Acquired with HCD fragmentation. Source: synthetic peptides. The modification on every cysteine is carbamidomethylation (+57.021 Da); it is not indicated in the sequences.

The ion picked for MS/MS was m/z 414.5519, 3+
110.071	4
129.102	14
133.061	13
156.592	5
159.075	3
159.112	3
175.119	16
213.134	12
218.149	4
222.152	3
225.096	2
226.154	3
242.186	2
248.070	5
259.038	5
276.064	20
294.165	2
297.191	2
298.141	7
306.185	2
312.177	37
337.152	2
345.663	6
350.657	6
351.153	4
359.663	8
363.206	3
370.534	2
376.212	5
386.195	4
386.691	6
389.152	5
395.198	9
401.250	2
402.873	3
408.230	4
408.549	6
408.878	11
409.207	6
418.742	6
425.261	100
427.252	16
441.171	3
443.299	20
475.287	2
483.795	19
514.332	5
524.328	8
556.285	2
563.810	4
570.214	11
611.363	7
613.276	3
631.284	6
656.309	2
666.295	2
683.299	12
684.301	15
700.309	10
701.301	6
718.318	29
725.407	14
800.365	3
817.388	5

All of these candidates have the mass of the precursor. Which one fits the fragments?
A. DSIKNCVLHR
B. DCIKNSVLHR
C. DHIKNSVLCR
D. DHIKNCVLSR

DCIKNSVLHR, candidate B. Matched fragment ions of the b and y series: 10 for A, 19 for B, 2 for C and 2 for D.

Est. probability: 99%
Assignments: {"y(1)": 175.119, "y(2)": 312.177, "y(2)^2+": 156.592, "y(3)": 425.261, "y(3)^2+": 213.134, "y(4)": 524.328, "y(5)": 611.363, "y(5)^2+": 306.185, "y(6)": 725.407, "y(6)^2+": 363.206, "y(7)^2+": 427.252, "y(8)^2+": 483.795, "y(9)^2+": 563.810, "y(9)^3+": 376.212, "b(2)": 276.064, "b(3)": 389.152, "b(5)": 631.284, "b(6)": 718.318, "b(6)^2+": 359.663, "b(7)": 817.388, "y(2)-H2O": 294.165, "y(7)-NH3^2+": 418.742, "y(8)-NH3^2+": 475.287, "b(5)-H2O": 613.276, "b(6)-H2O": 700.309, "b(6)-H2O^2+": 350.657, "b(6)-NH3^2+": 351.153, "b(7)-NH3": 800.365, "a(2)": 248.070, "prec-H2O^3+": 408.549, "prec-NH3^3+": 408.878, "int(IK)": 242.186, "Imm-H": 110.071}
Probably mixed in: HSSEELLPKAK/3 at m/z 413.56, with y(2) 218.149, b(2) 225.096, b(4) 441.171, y(4) 443.299, b(5) 570.214, b(6) 683.299